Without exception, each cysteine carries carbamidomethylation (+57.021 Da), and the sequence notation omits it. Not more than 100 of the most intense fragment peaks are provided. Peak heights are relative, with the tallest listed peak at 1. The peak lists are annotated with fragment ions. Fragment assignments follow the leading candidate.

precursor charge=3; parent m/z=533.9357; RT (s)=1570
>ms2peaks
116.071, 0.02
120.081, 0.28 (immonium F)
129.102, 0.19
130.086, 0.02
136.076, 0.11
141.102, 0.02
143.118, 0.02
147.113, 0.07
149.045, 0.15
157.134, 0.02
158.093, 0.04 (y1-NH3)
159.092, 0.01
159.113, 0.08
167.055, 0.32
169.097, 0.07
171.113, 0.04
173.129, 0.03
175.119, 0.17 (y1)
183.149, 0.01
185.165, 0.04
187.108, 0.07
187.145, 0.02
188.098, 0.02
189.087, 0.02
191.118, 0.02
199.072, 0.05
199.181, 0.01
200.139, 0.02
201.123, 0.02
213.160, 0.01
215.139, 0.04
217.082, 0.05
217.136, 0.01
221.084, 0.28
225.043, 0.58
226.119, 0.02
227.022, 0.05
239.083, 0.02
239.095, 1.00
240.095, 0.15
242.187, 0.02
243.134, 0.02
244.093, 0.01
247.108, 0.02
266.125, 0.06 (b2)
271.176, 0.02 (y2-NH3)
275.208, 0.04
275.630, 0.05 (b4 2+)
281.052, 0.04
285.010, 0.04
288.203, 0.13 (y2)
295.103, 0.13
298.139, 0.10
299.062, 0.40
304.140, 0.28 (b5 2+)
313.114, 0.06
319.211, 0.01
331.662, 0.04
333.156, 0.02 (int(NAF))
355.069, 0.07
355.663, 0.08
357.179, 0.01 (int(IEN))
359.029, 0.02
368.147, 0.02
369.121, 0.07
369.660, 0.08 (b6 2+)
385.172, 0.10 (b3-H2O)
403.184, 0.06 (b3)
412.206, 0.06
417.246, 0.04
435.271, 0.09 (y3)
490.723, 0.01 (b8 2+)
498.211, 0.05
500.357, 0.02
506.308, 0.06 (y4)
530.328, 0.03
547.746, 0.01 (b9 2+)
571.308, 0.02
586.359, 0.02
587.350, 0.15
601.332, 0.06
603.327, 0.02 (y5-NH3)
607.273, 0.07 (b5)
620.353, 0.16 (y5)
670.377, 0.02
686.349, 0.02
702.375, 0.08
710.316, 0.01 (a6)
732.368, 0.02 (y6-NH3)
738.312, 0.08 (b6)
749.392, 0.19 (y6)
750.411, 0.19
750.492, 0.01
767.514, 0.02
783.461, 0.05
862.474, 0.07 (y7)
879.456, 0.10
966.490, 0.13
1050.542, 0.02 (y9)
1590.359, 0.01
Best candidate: HQHFGMIENAFIR 0.99
Molecular formula: C72H106N22O18S
Backbone bonds with an ion: 11 of 12
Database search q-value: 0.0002
Species: Roseburia intestinalis
Observed mass: 1598.785 Da
Residues the ladder does not order: H1-Q2

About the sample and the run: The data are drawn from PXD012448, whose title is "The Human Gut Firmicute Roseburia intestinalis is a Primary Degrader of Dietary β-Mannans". The sample derives from Roseburia intestinalis L1-82. Conditions of this sample: strain: L1-82; genome: PRJNA30005; medium: YCFA with 0.5% acetylated galactoglucomannan; time: mid-exponential phase. Digestion of the proteins employed trypsin. The instrument was Q Exactive, and the fragmentation method was HCD.